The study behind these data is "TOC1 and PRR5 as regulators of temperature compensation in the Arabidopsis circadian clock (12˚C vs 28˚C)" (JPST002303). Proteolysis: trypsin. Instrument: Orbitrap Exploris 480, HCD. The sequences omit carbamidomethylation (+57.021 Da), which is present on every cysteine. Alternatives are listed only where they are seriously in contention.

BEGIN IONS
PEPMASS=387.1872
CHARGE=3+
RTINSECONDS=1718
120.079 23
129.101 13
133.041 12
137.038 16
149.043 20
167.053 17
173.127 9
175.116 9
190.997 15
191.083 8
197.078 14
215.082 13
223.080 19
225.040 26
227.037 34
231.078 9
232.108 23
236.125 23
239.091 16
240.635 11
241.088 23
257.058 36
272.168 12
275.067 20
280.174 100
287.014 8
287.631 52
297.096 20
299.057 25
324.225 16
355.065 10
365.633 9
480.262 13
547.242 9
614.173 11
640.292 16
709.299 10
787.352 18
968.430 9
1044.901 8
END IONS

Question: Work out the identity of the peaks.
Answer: 175.116: y1+; 272.168: y2+; 480.262: y4+; 240.635: y4++; 640.292: y5+; 787.352: y6+; 133.041: a1+; 232.108: a2+; 120.079: Imm-F

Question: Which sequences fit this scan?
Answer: CVIFCHAPR
Estimated confidence: 99%

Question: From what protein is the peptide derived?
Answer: DExH-box ATP-dependent RNA helicase DExH12 (BRR2A, Q9SYP1), residues 1729 to 1737; the same sequence is also encoded elsewhere (other genes: 8).